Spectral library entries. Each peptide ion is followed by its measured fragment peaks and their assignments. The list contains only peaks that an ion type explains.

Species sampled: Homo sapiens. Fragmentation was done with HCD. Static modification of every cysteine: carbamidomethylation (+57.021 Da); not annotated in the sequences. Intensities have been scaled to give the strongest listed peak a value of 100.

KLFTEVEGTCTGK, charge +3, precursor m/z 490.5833
102.056	48	imm E
120.081	17	imm F
129.103	100	y1-18
130.087	22	y1-17
147.113	28	y1
186.124	13	b3-18^2
204.135	33	y2
305.182	22	y3
378.167	8	internal FTE
389.257	8	b3
465.213	21	y4
591.351	10	a5
601.333	14	b5-18
605.268	13	y6-18
619.345	60	b5
623.282	69	y6
700.404	8	b6-18
718.415	23	b6
734.314	32	y7-18
752.322	36	y7
Probability correct: 0.99

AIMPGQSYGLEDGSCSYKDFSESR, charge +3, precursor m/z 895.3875
185.128	100	b2
262.150	48	y2
283.140	70	internal PGQ
308.124	11	internal SYG
370.171	23	internal PGQS
478.225	20	y4
533.234	10	internal PGQSY
625.292	58	y5
639.776	8	y10^2
711.801	30	y12^2
740.318	51	y6
769.311	14	y13^2
790.333	36	y21^3
824.827	13	y14-18^2
833.837	18	y14^2
834.337	31	y14^2 13C
868.412	36	y7
890.369	16	y15^2
918.887	61	y16^2
1000.420	38	y17^2
1031.476	23	y8
1043.935	48	y18^2
1099.450	13	y19-17^2
1118.504	26	y9
1136.478	29	y20^2
1175.994	9	y21-18^2
1185.004	54	y21^2
1278.548	22	y10
1365.573	11	y11
1422.592	52	y12
1537.616	27	y13
1666.679	25	y14
1779.754	9	y15
1836.764	24	y16
1999.818	10	y17
Probability correct: 0.99